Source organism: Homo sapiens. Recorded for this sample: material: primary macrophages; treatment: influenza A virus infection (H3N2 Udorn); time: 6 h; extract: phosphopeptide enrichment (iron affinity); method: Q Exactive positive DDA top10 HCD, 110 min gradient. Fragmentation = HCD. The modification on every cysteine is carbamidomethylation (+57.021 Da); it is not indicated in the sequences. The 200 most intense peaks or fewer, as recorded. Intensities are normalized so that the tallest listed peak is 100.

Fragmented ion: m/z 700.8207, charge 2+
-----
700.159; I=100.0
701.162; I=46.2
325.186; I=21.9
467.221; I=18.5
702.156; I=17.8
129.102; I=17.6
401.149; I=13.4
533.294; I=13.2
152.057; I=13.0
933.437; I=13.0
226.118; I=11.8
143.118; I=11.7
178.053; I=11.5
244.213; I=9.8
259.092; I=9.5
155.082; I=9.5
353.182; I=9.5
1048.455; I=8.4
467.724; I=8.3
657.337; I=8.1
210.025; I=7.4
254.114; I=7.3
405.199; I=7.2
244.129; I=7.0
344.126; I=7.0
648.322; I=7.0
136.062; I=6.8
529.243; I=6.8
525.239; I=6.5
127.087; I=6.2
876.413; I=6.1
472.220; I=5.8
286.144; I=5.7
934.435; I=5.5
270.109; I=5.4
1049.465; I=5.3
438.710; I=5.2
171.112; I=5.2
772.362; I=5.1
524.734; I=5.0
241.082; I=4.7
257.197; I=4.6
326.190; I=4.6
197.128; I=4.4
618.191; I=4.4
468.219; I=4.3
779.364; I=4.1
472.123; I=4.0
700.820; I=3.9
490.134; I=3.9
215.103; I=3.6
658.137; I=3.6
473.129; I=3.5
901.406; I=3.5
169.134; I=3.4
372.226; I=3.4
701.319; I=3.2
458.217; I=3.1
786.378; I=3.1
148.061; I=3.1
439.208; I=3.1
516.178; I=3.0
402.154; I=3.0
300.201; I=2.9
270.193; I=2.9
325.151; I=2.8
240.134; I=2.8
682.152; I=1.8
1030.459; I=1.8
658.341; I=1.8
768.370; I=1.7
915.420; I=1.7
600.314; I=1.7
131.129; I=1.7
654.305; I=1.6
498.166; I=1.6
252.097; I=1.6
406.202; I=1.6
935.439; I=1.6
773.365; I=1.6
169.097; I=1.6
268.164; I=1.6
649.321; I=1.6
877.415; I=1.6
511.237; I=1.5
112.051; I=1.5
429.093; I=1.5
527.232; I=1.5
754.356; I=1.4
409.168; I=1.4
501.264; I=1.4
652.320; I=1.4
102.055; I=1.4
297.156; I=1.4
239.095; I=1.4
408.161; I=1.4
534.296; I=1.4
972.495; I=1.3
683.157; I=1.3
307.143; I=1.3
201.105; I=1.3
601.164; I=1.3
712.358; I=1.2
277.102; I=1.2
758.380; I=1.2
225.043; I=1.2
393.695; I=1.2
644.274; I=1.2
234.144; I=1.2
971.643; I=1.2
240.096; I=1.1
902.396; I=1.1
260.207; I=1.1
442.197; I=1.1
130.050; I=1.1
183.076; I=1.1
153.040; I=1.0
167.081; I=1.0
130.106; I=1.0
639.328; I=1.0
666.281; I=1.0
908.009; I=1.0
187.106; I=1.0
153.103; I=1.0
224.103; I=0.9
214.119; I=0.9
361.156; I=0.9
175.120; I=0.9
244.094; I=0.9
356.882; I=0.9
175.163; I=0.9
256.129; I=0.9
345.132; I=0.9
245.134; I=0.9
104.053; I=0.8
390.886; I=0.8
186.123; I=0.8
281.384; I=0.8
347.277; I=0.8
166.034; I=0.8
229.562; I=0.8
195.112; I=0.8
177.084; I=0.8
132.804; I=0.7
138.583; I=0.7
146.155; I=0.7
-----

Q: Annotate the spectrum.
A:
148.061 → y1
277.102 → y2
405.199 → y3
533.294 → y4
648.322 → y5
779.364 → y6
876.413 → y7
438.710 → y7++
933.437 → y8
467.221 → y8++
1048.455 → y9
524.734 → y9++
183.076 → b2
254.114 → b3
353.182 → b4
130.050 → y1-H2O
259.092 → y2-H2O
915.420 → y8-H2O
458.217 → y8-H2O++
1030.459 → y9-H2O
155.082 → a2
226.118 → a3
325.186 → a4
700.820 → precursor++
270.109 → internal-DGP
344.126 → internal-PMD
372.226 → internal-DKK
401.149 → internal-DGPM
472.220 → internal-PMDK
501.264 → internal-DKKE
600.314 → internal-PMDKK
102.055 → immonium E
104.053 → immonium M
326.190 → a4 iso1
345.132 → internal-PMD iso1
402.154 → internal-DGPM iso1
406.202 → y3 iso1
439.208 → y7++ iso1
467.724 → y8++ iso1
525.239 → y9++ iso1
534.296 → y4 iso1
649.321 → y5 iso1
701.319 → precursor++ iso1
877.415 → y7 iso1
934.435 → y8 iso1
935.439 → y8 iso2
1049.465 → y9 iso1

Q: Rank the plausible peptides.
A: (-17.03)-QAAVDGPMDKKEE
Chance of being right: 99%
Other contenders: n/a

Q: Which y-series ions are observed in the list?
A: y1, y2, y3, y4, y5, y6, y7, y8 and y9.